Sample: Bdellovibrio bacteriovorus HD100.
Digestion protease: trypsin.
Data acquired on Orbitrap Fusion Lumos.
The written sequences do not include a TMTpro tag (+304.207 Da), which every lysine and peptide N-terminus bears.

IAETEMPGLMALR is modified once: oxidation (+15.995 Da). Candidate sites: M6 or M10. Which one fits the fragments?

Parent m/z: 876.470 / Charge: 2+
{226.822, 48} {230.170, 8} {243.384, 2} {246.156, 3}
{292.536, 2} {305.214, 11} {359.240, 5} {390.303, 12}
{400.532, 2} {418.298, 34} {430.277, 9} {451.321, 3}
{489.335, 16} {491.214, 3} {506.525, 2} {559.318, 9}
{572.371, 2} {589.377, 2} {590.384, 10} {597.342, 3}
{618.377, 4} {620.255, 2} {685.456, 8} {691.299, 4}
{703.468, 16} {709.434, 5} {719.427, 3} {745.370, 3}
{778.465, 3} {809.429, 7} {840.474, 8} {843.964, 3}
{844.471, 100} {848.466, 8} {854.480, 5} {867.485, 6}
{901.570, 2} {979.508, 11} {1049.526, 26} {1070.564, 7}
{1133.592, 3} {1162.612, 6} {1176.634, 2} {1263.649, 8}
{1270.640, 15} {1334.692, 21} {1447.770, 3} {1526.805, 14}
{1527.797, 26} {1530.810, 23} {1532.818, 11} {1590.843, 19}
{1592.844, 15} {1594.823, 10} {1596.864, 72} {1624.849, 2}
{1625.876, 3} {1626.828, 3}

site: M10 | peptide: IAETEMPGLM[Oxidation]ALR. Fits M10, not M6: b6 at 979.508 and b8 at 1133.592.

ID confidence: 0.98
Fragment annotation: 359.240 = y3 | 418.298 = b1 | 489.335 = b2 | 618.377 = b3 | 719.427 = b4 | 848.466 = b5 | 979.508 = b6 | 1133.592 = b8 | 709.434 = y7-64 | 840.474 = y8-64 | 1070.564 = y10-64 | 1270.640 = y12-64 | 390.303 = a1 | 590.384 = a3 | 844.471 = p-64^2 | 305.214 = whole tag
Probably co-isolated: LATLPTYEEAIAR (2+, m/z 876.50): 246.156 = y2 | 430.277 = y4 | 559.318 = y5 | 703.468 = b4 | 901.570 = b6 | 1049.526 = y9 | 1162.612 = y10 | 1263.649 = y11 | 1334.692 = y12